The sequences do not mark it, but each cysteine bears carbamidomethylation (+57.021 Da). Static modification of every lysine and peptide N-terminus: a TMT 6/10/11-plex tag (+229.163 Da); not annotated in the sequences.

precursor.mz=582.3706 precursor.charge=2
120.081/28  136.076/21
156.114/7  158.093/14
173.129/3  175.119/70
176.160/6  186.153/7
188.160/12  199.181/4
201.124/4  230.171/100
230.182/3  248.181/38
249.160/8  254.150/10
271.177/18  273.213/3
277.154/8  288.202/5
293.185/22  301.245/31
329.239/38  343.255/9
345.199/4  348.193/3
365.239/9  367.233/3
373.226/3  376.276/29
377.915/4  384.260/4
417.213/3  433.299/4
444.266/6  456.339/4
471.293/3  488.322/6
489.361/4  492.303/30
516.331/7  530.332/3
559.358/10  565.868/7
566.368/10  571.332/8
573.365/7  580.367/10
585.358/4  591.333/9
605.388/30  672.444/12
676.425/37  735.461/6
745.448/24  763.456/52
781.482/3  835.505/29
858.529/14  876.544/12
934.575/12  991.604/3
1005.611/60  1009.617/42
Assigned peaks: 175.12 y1 +R; 288.20 y2 +I; 488.32 y4 +SL; 559.36 y5 +A; 672.44 y6 +L; 835.51 y7 +Y; 329.24 b1 +V; 492.30 b2 +Y; 605.39 b3 +L; 676.43 b4 +A; 763.46 b5 +S; 876.54 b6 +L; 158.09 y1-NH3; 271.18 y2-NH3; 384.26 y3-NH3; 471.29 y4-NH3; 745.45 b5-H2O; 858.53 b6-H2O; 301.25 a1; 735.46 a5; 573.37 p-H2O++; 173.13 internal SL-CO; 201.12 internal SL; 249.16 internal YL-CO; 277.15 internal YL; 348.19 internal YLA; 136.08 Imm-Y; 230.17 whole tag
First choice: VYLASLIR
Match probability: 0.99
Chemical formula: C52[13C]4H95N12[15N]O13
Theoretical neutral mass: 1162.7277 Da
Precursor mass error: -0.9 ppm
Intensity explained: 60%
Backbone bonds with an ion: 7 of 7
From protein: 26S proteasome non-ATPase regulatory subunit 7 (PSMD7, P51665)
Taxon: Homo sapiens
Specificity: one end was not made by the enzyme

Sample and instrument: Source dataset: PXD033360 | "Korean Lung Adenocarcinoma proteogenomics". Organism of origin: Homo sapiens. Sample details: material: lung tissue; clinical group: never-smoker lung adenocarcinoma without EGFR or ALK alteration; extract: tryptic peptides, high-pH reversed-phase fraction, global proteome; fraction: 9. The protein sample was treated with trypsin for digestion. Which instrument and fragmentation? Q Exactive and HCD.